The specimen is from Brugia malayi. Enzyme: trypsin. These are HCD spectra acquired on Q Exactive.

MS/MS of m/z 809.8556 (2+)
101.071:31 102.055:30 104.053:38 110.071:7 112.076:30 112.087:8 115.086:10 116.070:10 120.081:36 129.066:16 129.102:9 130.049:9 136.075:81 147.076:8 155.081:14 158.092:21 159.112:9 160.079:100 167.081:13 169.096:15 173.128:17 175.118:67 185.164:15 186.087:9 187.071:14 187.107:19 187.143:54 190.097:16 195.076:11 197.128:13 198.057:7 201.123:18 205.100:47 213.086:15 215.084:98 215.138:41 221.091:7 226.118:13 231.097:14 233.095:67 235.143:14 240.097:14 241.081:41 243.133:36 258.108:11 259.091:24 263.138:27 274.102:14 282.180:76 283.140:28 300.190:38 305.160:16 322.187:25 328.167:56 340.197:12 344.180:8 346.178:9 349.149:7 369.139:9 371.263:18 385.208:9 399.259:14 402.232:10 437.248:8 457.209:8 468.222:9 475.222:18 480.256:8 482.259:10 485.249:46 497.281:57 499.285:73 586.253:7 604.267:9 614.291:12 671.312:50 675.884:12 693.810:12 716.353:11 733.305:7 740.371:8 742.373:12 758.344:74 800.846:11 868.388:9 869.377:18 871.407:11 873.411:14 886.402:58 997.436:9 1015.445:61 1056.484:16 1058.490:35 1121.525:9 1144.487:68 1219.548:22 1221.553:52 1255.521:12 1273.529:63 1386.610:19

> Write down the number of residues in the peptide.
Residue count: 13.

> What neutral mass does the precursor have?
1617.697 Da. Working: subtract the proton mass 1.00728 from the m/z, then multiply by 2.

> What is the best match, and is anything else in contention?
  MTIEEEQSGEYFR | 0.99

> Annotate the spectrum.
101.071: Imm-Q
102.055: Imm-E
104.053: Imm-M
112.087: Imm-R-NH3
120.081: Imm-F
136.075: Imm-Y
158.092: y1-NH3
175.118: y1
187.071: internal-GE
187.143: internal-TI-CO
197.128: internal-TI-H2O
205.100: a2
215.084: b2-H2O
215.138: internal-TI
231.097: internal-EE-CO
233.095: b2
240.097: internal-EQ-H2O
241.081: internal-EE-H2O
243.133: internal-IE
258.108: internal-EQ
259.091: internal-EE
274.102: internal-SGE
305.160: y2-NH3
322.187: y2
328.167: b3-H2O
344.180: internal-TIE
346.178: b3
457.209: b4-H2O
468.222: y3-NH3
475.222: b4
485.249: y3
586.253: b5-H2O
604.267: b5
614.291: y4
671.312: y5
693.810: y11++
733.305: b6
758.344: y6
800.846: p-H2O++
868.388: y7-H2O
869.377: y7-NH3
886.402: y7
997.436: y8-H2O
1015.445: y8
1144.487: y9
1255.521: y10-H2O
1273.529: y10
1386.610: y11

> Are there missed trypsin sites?
There are none.

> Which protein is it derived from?
Pyruvate kinase (Bma-pyk-1, A0A0K0JAY7), residues 30 to 42; it is shared, with other genes numbering 1.

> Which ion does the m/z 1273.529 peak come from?
m/z 1273.529 is assigned as y10, that is, the last 10 residues (EEEQSGEYFR), charge 1+.

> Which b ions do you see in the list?
b2, b3, b4, b5 and b6.